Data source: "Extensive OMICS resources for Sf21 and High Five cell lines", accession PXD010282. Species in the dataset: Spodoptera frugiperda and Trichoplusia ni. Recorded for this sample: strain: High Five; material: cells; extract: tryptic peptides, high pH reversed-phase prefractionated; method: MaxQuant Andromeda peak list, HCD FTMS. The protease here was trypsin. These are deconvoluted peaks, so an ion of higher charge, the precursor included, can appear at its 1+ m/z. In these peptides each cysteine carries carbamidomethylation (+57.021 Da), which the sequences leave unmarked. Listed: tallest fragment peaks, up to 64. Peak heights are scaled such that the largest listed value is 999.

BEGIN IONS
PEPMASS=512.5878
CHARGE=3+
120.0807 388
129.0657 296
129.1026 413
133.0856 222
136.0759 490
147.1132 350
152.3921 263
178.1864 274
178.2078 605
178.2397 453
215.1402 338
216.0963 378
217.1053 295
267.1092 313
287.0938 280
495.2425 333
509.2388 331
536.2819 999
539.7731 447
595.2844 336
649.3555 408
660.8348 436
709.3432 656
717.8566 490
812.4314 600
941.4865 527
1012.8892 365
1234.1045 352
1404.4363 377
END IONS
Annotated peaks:
147.1132	y1
536.2819	y4
812.4314	y6
941.4865	y7
539.7731	y8^2
660.8348	y10^2
717.8566	y11^2
216.0963	b2
595.2844	b5
129.1026	y1-18
709.3432	y11-17^2
267.1092	EH internal
509.2388	LEHE internal
120.0807	Imm-F
136.0759	Imm-Y
Candidate peptides:
* TNLEHEYIQNFK, confident, 99%
Calculated mass: 1534.7416 Da
Error: -0.0 ppm
Share of listed intensity explained: 60%
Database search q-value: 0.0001
Precursor neutral mass: 1534.742 Da
Order not fixed by the main ion series: L3-E4, Y7-I8, Q9-F11